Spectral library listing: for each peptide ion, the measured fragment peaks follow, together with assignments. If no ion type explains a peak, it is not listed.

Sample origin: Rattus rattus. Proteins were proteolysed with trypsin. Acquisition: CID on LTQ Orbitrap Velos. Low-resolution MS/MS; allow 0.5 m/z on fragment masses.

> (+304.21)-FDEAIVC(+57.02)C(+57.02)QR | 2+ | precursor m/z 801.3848
m/z=424.4 | int=88 | ion=a1
m/z=452.4 | int=215 | ion=b1
m/z=567.4 | int=741 | ion=b2
m/z=568.3 | int=126 | ion=b2 13C
m/z=623.3 | int=257 | ion=y4
m/z=624.3 | int=68 | ion=y4 13C
m/z=696.4 | int=265 | ion=b3
m/z=722.4 | int=390 | ion=y5
m/z=723.4 | int=118 | ion=y5 13C
m/z=767.5 | int=279 | ion=b4
m/z=835.5 | int=212 | ion=y6
m/z=836.5 | int=68 | ion=y6 13C
m/z=880.6 | int=314 | ion=b5
m/z=881.6 | int=99 | ion=b5 13C
m/z=906.5 | int=331 | ion=y7
m/z=907.5 | int=127 | ion=y7 13C
m/z=979.6 | int=182 | ion=b6
m/z=980.6 | int=99 | ion=b6 13C
m/z=1017.6 | int=108 | ion=y8-H2O
m/z=1035.6 | int=1000 | ion=y8
m/z=1036.5 | int=375 | ion=y8 13C
m/z=1150.5 | int=417 | ion=y9
m/z=1151.6 | int=220 | ion=y9 13C
Confidence in the match: very strong, 99%

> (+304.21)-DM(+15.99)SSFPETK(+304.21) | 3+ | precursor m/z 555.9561
m/z=380.9 | int=298 | ion=y4-H2O++
m/z=389.9 | int=1000 | ion=y4++
m/z=435.9 | int=167 | ion=b5-H2O++
m/z=444.9 | int=21 | ion=b5++
m/z=451.4 | int=204 | ion=y1
m/z=452.4 | int=28 | ion=y1 13C
m/z=454.4 | int=36 | ion=y5-H2O++
m/z=463.4 | int=151 | ion=y5++
m/z=493.5 | int=29 | ion=b6++
m/z=567.3 | int=40 | ion=b2
m/z=608.5 | int=113 | ion=b8++
m/z=654.3 | int=36 | ion=b3
m/z=681.5 | int=88 | ion=y3
m/z=723.4 | int=196 | ion=b4-H2O
m/z=724.5 | int=62 | ion=b4-H2O 13C
m/z=741.4 | int=152 | ion=b4
m/z=742.4 | int=43 | ion=b4 13C
m/z=760.5 | int=114 | ion=y4-H2O
m/z=778.5 | int=343 | ion=y4
m/z=779.5 | int=87 | ion=y4 13C
m/z=870.5 | int=36 | ion=b5-H2O
m/z=888.5 | int=656 | ion=b5
m/z=889.5 | int=201 | ion=b5 13C
Confidence in the match: very strong, 99%

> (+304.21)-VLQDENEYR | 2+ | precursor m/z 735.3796
m/z=321.3 | int=48 | ion=y2-NH3
m/z=338.3 | int=429 | ion=y2
m/z=376.4 | int=120 | ion=a1
m/z=404.4 | int=541 | ion=b1
m/z=405.4 | int=69 | ion=b1 13C
m/z=517.4 | int=172 | ion=b2
m/z=581.3 | int=200 | ion=y4
m/z=582.3 | int=54 | ion=y4 13C
m/z=645.5 | int=156 | ion=b3
m/z=692.4 | int=141 | ion=y5-H2O
m/z=710.4 | int=616 | ion=y5
m/z=711.4 | int=126 | ion=y5 13C
m/z=760.5 | int=434 | ion=b4
m/z=761.5 | int=128 | ion=b4 13C
m/z=825.4 | int=171 | ion=y6
m/z=826.4 | int=63 | ion=y6 13C
m/z=889.5 | int=124 | ion=b5
m/z=890.7 | int=53 | ion=b5 13C
m/z=935.5 | int=76 | ion=y7-H2O
m/z=936.5 | int=119 | ion=y7-NH3
m/z=953.5 | int=245 | ion=y7
m/z=954.5 | int=101 | ion=y7 13C
m/z=1066.6 | int=1000 | ion=y8
m/z=1067.5 | int=438 | ion=y8 13C
m/z=1132.6 | int=375 | ion=b7
m/z=1133.6 | int=144 | ion=b7 13C
m/z=1295.6 | int=47 | ion=b8
Confidence in the match: very strong, 99%

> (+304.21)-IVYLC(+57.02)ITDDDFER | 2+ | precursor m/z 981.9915
m/z=304.3 | int=576 | ion=y2
m/z=390.3 | int=269 | ion=a1
m/z=418.4 | int=1000 | ion=b1
m/z=451.2 | int=301 | ion=y3
m/z=489.4 | int=207 | ion=a2
m/z=517.3 | int=384 | ion=b2
m/z=566.3 | int=479 | ion=y4
m/z=680.4 | int=321 | ion=b3
m/z=681.3 | int=516 | ion=y5
m/z=793.6 | int=253 | ion=b4
m/z=897.4 | int=355 | ion=y7
m/z=953.4 | int=194 | ion=b5
m/z=1010.5 | int=357 | ion=y8
m/z=1066.5 | int=184 | ion=b6
m/z=1170.5 | int=507 | ion=y9
m/z=1282.7 | int=456 | ion=b8
m/z=1446.7 | int=755 | ion=y11
m/z=1447.7 | int=237 | ion=y11 13C
m/z=1512.8 | int=230 | ion=b10
m/z=1545.6 | int=609 | ion=y12
m/z=1546.7 | int=586 | ion=y12 13C
Confidence in the match: very strong, 99%